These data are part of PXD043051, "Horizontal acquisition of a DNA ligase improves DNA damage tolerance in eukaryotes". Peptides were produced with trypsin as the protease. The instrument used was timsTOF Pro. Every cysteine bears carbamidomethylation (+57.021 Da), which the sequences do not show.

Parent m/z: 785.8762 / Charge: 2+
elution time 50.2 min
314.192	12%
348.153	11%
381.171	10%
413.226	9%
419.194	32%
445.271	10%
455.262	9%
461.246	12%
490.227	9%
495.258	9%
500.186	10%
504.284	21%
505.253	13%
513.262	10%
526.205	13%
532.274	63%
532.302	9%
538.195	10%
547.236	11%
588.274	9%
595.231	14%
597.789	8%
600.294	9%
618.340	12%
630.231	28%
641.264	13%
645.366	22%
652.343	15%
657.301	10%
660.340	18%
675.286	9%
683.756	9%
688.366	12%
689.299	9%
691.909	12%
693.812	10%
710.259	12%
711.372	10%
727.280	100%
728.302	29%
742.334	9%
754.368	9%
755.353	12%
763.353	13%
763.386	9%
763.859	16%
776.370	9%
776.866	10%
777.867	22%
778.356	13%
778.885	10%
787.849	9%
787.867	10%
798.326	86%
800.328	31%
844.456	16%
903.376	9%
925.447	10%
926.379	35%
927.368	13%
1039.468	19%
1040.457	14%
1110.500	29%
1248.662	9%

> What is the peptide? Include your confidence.
IAFEALQAPACHEN
Assignment confidence: firm, 99%

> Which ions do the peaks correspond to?
* 314.192 = b3-H2O
* 348.153 = internal-AFE
* 419.194 = internal-AFEA
* 461.246 = b4
* 504.284 = a5
* 532.274 = b5
* 547.236 = y10-NH3^2+
* 595.231 = internal-PACHE
* 630.231 = y5
* 645.366 = b6
* 693.812 = y12^2+
* 710.259 = y6-NH3
* 727.280 = y6
* 776.866 = precursor-H2O^2+
* 798.326 = y7
* 844.456 = b8
* 926.379 = y8
* 1039.468 = y9
* 1110.500 = y10

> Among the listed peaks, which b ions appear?
b4, b5, b6 and b8.

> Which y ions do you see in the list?
y5, y6, y7, y8, y9, y10 and y12.

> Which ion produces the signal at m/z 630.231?
m/z 630.231 is assigned as y5, that is, the last 5 residues (ACHEN), charge 1+.

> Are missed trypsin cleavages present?
Zero missed sites.